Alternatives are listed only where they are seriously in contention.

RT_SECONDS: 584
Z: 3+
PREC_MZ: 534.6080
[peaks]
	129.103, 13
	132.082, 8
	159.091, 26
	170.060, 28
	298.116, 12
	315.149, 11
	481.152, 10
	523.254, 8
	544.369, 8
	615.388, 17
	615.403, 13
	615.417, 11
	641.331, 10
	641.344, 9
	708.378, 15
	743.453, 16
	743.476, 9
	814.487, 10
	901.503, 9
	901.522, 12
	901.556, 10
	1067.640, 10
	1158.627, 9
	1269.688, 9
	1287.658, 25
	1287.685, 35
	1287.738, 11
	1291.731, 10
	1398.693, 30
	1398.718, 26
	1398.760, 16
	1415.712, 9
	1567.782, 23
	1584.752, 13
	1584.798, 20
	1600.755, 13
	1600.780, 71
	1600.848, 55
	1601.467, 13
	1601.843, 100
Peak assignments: 615.388 y5, 743.453 y6, 814.487 y7, 901.522 y8, 1158.627 y10, 1287.658 y11, 1415.712 y12, 708.378 y12²⁺, 315.149 b2, 129.103 y1-H2O, 1398.693 y12-NH3, 298.116 b2-NH3, 159.091 immonium W
Interpretation: WQEEQSAQAQRLK
Certainty: 99%
Other contenders: -
PTMs: none; Formula: C68H108N22O23; Theoretical neutral mass: 1600.7958 Da; Intensity explained: 27%; Backbone bonds with an ion: 7 of 12; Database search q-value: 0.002; From protein: Calcium-binding and coiled-coil domain-containing protein 1 (CALCOCO1, Q9P1Z2); Residues: 306-318; Organism: Homo sapiens; Observed mass: 1600.802 Da; Order taken from the database: E4-Q5, A9-K13

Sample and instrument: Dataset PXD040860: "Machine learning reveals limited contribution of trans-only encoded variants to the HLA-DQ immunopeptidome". Origin (species): Homo sapiens. Experimental condition: run type: fraction series; strain: IHW09090; material: HLA-homozygous B lymphoblastoid cells; medium: RPMI with 15% fetal bovine serum and sodium pyruvate; extract: HLA-DQ-bound peptides (SPVL3 antibody affinity eluate); fraction: RP-HPLC fraction 16. No enzymatic digestion preceded the measurement of these peptides. MS used: TripleTOF 5600.